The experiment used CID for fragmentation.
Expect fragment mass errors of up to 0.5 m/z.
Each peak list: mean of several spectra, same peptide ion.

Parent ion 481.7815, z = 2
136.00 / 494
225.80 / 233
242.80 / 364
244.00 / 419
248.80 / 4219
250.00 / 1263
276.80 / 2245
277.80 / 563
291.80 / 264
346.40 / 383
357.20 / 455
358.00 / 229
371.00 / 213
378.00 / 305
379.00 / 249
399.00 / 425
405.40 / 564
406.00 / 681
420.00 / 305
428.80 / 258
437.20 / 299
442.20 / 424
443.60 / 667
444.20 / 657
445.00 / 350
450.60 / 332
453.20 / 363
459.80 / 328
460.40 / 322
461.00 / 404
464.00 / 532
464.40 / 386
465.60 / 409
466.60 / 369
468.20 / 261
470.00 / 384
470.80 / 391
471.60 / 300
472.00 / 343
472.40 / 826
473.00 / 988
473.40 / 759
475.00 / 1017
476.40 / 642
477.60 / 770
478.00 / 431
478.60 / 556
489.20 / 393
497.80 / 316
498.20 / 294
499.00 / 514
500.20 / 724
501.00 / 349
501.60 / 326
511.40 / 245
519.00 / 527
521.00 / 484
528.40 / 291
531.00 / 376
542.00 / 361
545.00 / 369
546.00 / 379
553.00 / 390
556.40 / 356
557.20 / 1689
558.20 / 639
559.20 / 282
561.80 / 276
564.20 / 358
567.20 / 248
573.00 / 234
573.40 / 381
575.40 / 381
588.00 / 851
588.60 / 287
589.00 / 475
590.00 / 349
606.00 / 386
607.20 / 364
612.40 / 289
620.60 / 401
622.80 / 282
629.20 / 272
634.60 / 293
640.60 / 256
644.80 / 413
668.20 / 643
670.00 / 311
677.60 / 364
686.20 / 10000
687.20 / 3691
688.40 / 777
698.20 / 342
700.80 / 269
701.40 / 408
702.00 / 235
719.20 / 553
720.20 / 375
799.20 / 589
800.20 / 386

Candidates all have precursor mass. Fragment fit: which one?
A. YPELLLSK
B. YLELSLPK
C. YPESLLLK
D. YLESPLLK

B

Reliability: very strong, 99%
Fragment assignments: 244.00 (y_2), 248.80 (a_2), 276.80 (b_2), 378.00 (a_3), 406.00 (b_3), 444.20 (y_4), 472.40 (parent-H2O^2+), 557.20 (y_5), 558.20 (y_5 isotope), 588.00 (b_5-H2O), 668.20 (y_6-H2O), 686.20 (y_6), 687.20 (y_6 isotope), 719.20 (b_6)